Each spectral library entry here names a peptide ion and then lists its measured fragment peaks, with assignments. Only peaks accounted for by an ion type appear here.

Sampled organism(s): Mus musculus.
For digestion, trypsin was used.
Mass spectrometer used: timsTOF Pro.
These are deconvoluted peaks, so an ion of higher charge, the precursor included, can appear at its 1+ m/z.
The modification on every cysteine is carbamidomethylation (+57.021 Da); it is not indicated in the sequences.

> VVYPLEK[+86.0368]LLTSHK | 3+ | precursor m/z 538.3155
1414.797 ... 100 = y11
1251.731 ... 38 = y10
1513.861 ... 15 = y12
1612.937 ... 14 = prec
1154.672 ... 4 = y9
698.897 ... 2 = y11-H2O 2+
698.419 ... 2 = y6
912.553 ... 2 = y7
362.202 ... 1 = b3
554.321 ... 1 = internal PLEK[+86.0368]
585.340 ... 1 = y5
Probability correct: 0.90